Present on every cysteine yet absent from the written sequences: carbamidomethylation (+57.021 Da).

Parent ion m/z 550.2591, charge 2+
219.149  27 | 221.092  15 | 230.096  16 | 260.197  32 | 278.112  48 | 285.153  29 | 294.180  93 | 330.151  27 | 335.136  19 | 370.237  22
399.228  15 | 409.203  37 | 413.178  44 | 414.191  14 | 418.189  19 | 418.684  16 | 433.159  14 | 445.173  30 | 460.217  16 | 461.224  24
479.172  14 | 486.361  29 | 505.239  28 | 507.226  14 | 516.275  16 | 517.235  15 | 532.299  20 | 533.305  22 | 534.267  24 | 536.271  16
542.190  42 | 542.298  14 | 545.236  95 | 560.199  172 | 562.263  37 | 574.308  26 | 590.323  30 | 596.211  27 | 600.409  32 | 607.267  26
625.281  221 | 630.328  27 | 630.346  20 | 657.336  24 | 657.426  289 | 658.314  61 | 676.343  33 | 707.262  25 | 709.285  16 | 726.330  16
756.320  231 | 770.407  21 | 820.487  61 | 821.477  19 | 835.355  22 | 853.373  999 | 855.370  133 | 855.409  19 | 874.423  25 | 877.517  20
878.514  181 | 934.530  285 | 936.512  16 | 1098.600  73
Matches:
1. FVPMTDDFK [0.99]
Calculated monoisotopic mass: 1098.5056 Da
Intensity explained: 46%
Bonds covered: 5 of 8
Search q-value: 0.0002
From protein: Endoplasmic reticulum transmembrane helix translocase (SPF1, P39986)
Residues: 1164-1172
Precursor neutral mass: 1098.504 Da
Residues the ladder does not order: F1-V2, T5-D6, F8-K9
Peak identities:
mz,ion
219.149,a(2)
294.180,y(2)
409.203,y(3)
418.189,y(7)-H2O(2+)
445.173,int(PMTD)
479.172,int(TDDF)
560.199,int(PMTDD)
607.267,y(5)-H2O
625.281,y(5)
756.320,y(6)
835.355,y(7)-H2O
853.373,y(7)

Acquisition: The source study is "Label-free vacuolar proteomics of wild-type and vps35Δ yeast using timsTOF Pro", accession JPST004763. Species sampled: Saccharomyces cerevisiae. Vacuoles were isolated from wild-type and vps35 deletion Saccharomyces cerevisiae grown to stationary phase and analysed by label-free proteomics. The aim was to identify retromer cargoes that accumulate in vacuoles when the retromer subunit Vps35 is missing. Sample conditions: strain: BY4741; material: isolated vacuoles; genotype: vps35 deletion; time: stationary phase. enzyme=trypsin. Instrument used: timsTOF Pro.